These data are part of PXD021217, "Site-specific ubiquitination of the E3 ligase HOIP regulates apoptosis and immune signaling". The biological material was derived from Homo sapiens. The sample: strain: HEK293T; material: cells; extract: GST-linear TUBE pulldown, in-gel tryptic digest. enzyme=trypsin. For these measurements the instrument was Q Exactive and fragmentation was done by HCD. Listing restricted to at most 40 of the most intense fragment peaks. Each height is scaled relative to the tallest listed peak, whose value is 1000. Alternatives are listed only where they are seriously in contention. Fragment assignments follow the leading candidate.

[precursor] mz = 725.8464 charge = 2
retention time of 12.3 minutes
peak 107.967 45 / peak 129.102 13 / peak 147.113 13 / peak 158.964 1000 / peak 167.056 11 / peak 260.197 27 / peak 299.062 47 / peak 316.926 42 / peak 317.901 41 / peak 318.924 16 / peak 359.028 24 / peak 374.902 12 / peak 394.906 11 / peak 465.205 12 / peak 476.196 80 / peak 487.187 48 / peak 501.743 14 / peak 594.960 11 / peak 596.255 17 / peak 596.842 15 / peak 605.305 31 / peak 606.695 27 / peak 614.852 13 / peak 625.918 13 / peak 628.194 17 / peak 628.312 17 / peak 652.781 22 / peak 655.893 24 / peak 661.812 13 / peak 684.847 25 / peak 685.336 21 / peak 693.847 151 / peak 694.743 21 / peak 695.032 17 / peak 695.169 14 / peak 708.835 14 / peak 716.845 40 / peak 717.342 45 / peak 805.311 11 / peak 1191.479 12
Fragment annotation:
147.11	y1 +K
260.20	y2 +L
805.31	b6
1191.48	b9 +KEE
596.26	b9 2+
652.78	b10 2+ +L
129.10	y1-H2O
693.85	p-CH4SO 2+
716.85	p-H2O 2+
717.34	p-NH3 2+
Peptide matches:
1. ERM(+15.99)NEEKEELK	probable, 90%
Modified residues: oxidation on M3
Monoisotopic mass: 1449.6770 Da
Precursor mass error: +0.9 ppm
From protein: TNFAIP3-interacting protein 1 (TNIP1, Q15025)
Protein positions: 481-491
Organism: Homo sapiens